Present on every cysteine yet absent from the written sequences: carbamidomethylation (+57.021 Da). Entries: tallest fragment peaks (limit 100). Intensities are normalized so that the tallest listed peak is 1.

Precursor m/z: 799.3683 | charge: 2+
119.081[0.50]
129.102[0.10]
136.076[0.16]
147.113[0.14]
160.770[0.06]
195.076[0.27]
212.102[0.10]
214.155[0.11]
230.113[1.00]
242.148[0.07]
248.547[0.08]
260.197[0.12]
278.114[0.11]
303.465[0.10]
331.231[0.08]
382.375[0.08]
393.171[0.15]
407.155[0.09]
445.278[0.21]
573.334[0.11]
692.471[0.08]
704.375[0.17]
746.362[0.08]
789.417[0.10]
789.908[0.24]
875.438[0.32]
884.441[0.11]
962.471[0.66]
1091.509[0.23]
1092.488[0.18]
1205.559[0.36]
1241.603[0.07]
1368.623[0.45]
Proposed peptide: TQYNESGNMQNALK [0.99]
Molecular formula: C65H104N20O25S; Explained intensity: 66%; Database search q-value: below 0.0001; Source protein: Carboxymuconolactone decarboxylase-like domain-containing protein (BATR1942_14280, A0ABN3ZCR2); Organism: Bacillus atrophaeus; Order not shown by the fragments: T1-Q2, G7-N8
Peak annotations:
129.102	y1-H2O
136.076	imm(Y)
147.113	y1
212.102	b2-H2O
230.113	b2
260.197	y2
278.114	internal-YN
331.231	y3
407.155	internal-YNE
445.278	y4
573.334	y5
704.375	y6
875.438	y8
962.471	y9
1091.509	y10
1205.559	y11
1368.623	y12

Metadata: Species sampled: Bacillus atrophaeus ATCC 9372. Experimental condition: strain: ATCC 9372; material: spores; extract: SDS-PAGE single band, trypsin digest. Digestion protease: trypsin. Instrument used: Q Exactive HF.